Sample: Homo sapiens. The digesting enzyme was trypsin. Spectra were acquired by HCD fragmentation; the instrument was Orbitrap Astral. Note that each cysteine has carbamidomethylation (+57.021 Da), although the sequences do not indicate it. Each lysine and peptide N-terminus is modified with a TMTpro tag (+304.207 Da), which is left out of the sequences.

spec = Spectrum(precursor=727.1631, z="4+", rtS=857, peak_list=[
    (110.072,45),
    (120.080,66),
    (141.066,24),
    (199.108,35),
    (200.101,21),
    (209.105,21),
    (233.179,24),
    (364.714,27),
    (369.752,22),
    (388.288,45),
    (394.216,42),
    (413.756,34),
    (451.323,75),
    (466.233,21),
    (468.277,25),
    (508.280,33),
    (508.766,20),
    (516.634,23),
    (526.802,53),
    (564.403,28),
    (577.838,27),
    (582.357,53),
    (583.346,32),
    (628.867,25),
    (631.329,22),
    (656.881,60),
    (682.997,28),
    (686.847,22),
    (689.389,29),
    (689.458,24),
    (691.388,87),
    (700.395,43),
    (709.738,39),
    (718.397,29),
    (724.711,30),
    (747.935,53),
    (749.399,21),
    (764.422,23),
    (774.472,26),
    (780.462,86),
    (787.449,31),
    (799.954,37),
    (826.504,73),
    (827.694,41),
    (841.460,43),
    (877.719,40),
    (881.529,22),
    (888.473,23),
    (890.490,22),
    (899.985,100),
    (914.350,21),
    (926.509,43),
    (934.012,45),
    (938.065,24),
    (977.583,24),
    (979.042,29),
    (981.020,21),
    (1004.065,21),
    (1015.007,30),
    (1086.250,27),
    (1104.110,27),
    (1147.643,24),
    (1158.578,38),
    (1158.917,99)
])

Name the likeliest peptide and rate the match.
* GITLHPELFSIDNGLLTPTMK (confidence 0.99)

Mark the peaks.
110.072 imm H, 120.080 imm F, 413.756 b5^2, 451.323 y1, 526.802 b7^2, 582.357 y2, 583.346 b8^2, 656.881 b9^2, 689.458 b4, 691.388 b10-18^2, 700.395 b10^2, 747.935 b11-18^2, 780.462 y4, 826.504 b5, 899.985 b14^2, 1004.065 b16-18^2

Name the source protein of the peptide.
Long-chain-fatty-acid--CoA ligase 1 (ACSL1, P33121), residues 655 to 675.